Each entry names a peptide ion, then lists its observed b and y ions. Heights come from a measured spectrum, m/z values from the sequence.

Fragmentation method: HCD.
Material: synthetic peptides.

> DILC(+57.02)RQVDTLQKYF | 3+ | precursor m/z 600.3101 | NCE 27
    166.086 = 17 y1
    229.118 = 45 b2
    329.150 = 8 y2
    342.202 = 7 b3
    349.697 = 3 y5(2+)
    393.700 = 7 b6(2+)
    400.221 = 2 y6(2+)
    443.234 = 5 b7(2+)
    457.245 = 13 y3
    500.748 = 4 b8(2+)
    551.271 = 7 b9(2+)
    585.303 = 17 y4
    607.814 = 1 b10(2+)
    649.349 = 8 y10(2+)
    658.334 = 3 b5
    698.387 = 8 y5
    729.364 = 40 y11(2+)
    785.906 = 100 y12(2+)
    786.393 = 93 b6
    799.435 = 13 y6
    817.422 = 9 b13(2+)
    885.461 = 5 b7
    914.462 = 15 y7
    1000.488 = 5 b8
    1013.530 = 1 y8
    1101.536 = 4 b9
    1214.620 = 1 b10
    1342.678 = 1 b11

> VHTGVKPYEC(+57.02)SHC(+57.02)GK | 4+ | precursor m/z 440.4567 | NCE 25
    147.113 = 2 y1
    204.134 = 2 y2
    237.135 = 45 b2
    251.116 = 3 y4(2+)
    294.632 = 1 y5(2+)
    338.182 = 5 b3
    360.214 = 2 b7(2+)
    364.165 = 11 y3
    374.647 = 4 y6(2+)
    379.820 = 57 y9(3+)
    395.204 = 11 b4
    422.518 = 4 y10(3+)
    439.168 = 3 y7(2+)
    441.745 = 1 b8(2+)
    465.887 = 1 b12(3+)
    474.548 = 12 y12(3+)
    494.272 = 19 b5
    501.224 = 7 y4
    506.267 = 2 b9(2+)
    508.231 = 100 y13(3+)
    520.700 = 15 y8(2+)
    538.238 = 6 b14(3+)
    553.917 = 30 y14(3+)
    569.226 = 84 y9(2+)
    588.256 = 6 y5
    622.367 = 4 b6
    633.274 = 8 y10(2+)
    682.808 = 2 y11(2+)
    711.319 = 7 y12(2+)
    748.286 = 7 y6
    761.842 = 3 y13(2+)
    877.329 = 6 y7
    1040.392 = 3 y8
    1137.445 = 2 y9

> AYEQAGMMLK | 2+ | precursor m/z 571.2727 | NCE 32
    147.113 = 29 y1
    235.108 = 67 b2
    260.197 = 23 y2
    364.150 = 10 b3
    389.701 = 2 y7(2+)
    391.237 = 30 y3
    492.209 = 5 b4
    522.278 = 10 y4
    535.754 = 3 y9(2+)
    563.246 = 2 b5
    579.299 = 59 y5
    650.336 = 74 y6
    778.395 = 52 y7
    907.438 = 100 y8
    1070.501 = 4 y9

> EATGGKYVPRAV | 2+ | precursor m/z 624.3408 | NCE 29
    201.087 = 35 b2
    442.277 = 96 y4
    473.777 = 33 y9(2+)
    524.301 = 100 y10(2+)
    530.283 = 19 b10(2+)
    541.346 = 43 y5
    544.273 = 12 b6
    559.819 = 62 y11(2+)
    565.801 = 15 b11(2+)
    704.409 = 82 y6
    707.336 = 18 b7
    806.404 = 45 b8
    832.504 = 14 y7
    889.525 = 15 y8
    946.547 = 49 y9

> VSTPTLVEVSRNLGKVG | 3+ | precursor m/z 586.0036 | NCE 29
    175.108 = 8 y2
    187.108 = 14 b2
    294.179 = 5 y6(2+)
    303.203 = 4 y3
    360.224 = 5 y4
    415.746 = 1 y8(2+)
    465.280 = 7 y9(2+)
    529.801 = 12 y10(2+)
    579.336 = 25 y11(2+)
    599.340 = 1 b6
    635.878 = 19 y12(2+)
    686.401 = 23 y13(2+)
    698.408 = 7 b7
    734.928 = 100 y14(2+)
    785.452 = 32 y15(2+)
    791.452 = 5 b15(2+)
    828.968 = 29 y16(2+)
    830.484 = 5 y8
    929.553 = 4 y9
    1058.595 = 8 y10
    1157.664 = 5 y11

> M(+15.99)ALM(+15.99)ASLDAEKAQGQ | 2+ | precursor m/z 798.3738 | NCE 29
    147.076 = 13 y1
    204.098 = 20 y2
    219.080 = 75 b2
    332.156 = 100 y3
    403.194 = 13 y4
    479.199 = 39 b4
    531.289 = 34 y5
    550.236 = 18 b5
    597.281 = 2 b11(2+)
    632.796 = 8 y12(2+)
    637.268 = 8 b6
    660.331 = 18 y6
    689.338 = 7 y13(2+)
    696.828 = 9 b13(2+)
    725.339 = 5 b14(2+)
    731.368 = 33 y7
    750.352 = 5 b7
    846.395 = 46 y8
    865.379 = 7 b8
    936.417 = 4 b9
    959.479 = 31 y9
    1046.511 = 59 y10
    1065.459 = 7 b10
    1117.548 = 61 y11
    1193.554 = 2 b11
    1264.591 = 58 b12
    1377.668 = 11 y13
    1392.650 = 5 b13
    1448.705 = 3 y14

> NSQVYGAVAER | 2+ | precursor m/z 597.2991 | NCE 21
    175.119 = 3 y1
    202.082 = 10 b2
    304.162 = 4 y2
    330.141 = 34 b3
    375.199 = 12 y3
    383.198 = 2 y7(2+)
    429.209 = 43 b4
    474.267 = 9 y4
    496.762 = 22 y9(2+)
    540.278 = 9 y10(2+)
    545.304 = 6 y5
    592.273 = 11 b5
    602.326 = 48 y6
    649.294 = 2 b6
    720.331 = 4 b7
    765.389 = 100 y7
    819.400 = 4 b8
    864.457 = 47 y8
    992.516 = 13 y9

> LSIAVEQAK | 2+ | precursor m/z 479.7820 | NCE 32
    147.113 = 3 y1
    201.123 = 33 b2
    218.150 = 7 y2
    314.207 = 3 b3
    346.208 = 11 y3
    379.724 = 5 y7(2+)
    385.245 = 4 b4
    475.251 = 22 y4
    574.320 = 46 y5
    645.357 = 100 y6
    758.441 = 47 y7
    845.473 = 44 y8

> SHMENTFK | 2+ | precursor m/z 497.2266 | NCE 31
    147.113 = 24 y1
    225.098 = 100 b2
    294.181 = 17 y2
    350.640 = 3 b6(2+)
    356.139 = 18 b3
    395.229 = 7 y3
    453.711 = 54 y7(2+)
    485.181 = 8 b4
    509.272 = 11 y4
    599.224 = 10 b5
    638.314 = 20 y5
    700.272 = 15 b6
    769.355 = 84 y6
    847.340 = 3 b7
    906.414 = 1 y7

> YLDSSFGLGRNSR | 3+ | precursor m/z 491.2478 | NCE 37
    175.119 = 16 y1
    262.151 = 3 y2
    277.155 = 6 b2
    351.704 = 2 y6(2+)
    376.194 = 5 y3
    380.215 = 5 y7(2+)
    392.182 = 2 b3
    453.749 = 8 y8(2+)
    497.265 = 12 y9(2+)
    540.781 = 96 y10(2+)
    598.294 = 100 y11(2+)
    654.836 = 30 y12(2+)
    759.422 = 3 y7

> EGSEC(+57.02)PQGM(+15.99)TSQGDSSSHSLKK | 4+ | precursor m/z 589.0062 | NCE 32
    147.113 = 44 y1
    187.071 = 8 b2
    274.103 = 11 b3
    275.208 = 24 y2
    306.695 = 5 y5(2+)
    350.211 = 5 y6(2+)
    388.292 = 11 y3
    393.727 = 8 y7(2+)
    403.146 = 18 b4
    437.243 = 48 y8(2+)
    475.324 = 31 y4
    494.757 = 11 y9(2+)
    523.267 = 68 y10(2+)
    563.177 = 47 b5
    565.265 = 5 y16(3+)
    587.297 = 36 y11(2+)
    597.616 = 100 y17(3+)
    612.383 = 20 y5
    630.813 = 82 y12(2+)
    650.960 = 10 y18(3+)
    660.229 = 7 b6
    681.336 = 96 y13(2+)
    699.415 = 25 y6
    736.304 = 2 b21(3+)
    754.854 = 15 y14(2+)
    783.365 = 88 y15(2+)
    786.447 = 23 y7
    788.288 = 8 b7
    845.309 = 15 b8
    847.394 = 8 y16(2+)
    873.479 = 38 y8
    895.921 = 19 y17(2+)
    988.506 = 16 y9
    1045.527 = 61 y10
    1093.392 = 2 b10
    1173.586 = 7 y11
    1260.618 = 10 y12
    1361.666 = 4 y13

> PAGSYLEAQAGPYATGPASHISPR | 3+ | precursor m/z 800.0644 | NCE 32
    169.097 = 29 b2
    175.119 = 18 y1
    226.119 = 35 b3
    272.172 = 24 y2
    305.177 = 6 y5(2+)
    313.151 = 24 b4
    359.204 = 47 y3
    432.738 = 29 y8(2+)
    461.249 = 35 y9(2+)
    472.288 = 24 y4
    476.214 = 18 b5
    511.773 = 24 y10(2+)
    547.291 = 12 y11(2+)
    589.298 = 29 b6
    609.347 = 24 y5
    677.349 = 29 y13(2+)
    696.379 = 24 y6
    705.860 = 24 y14(2+)
    718.341 = 35 b7
    741.378 = 12 y15(2+)
    767.416 = 12 y7
    789.378 = 24 b8
    864.469 = 76 y8
    905.448 = 12 y18(2+)
    917.436 = 24 b9
    921.490 = 100 y9
    988.473 = 24 b10
    1022.538 = 88 y10
    1045.495 = 41 b11
    1093.575 = 41 y11
    1115.548 = 6 y22(2+)
    1256.638 = 18 y12
    1353.691 = 24 y13
    1410.712 = 24 y14
    1481.750 = 12 y15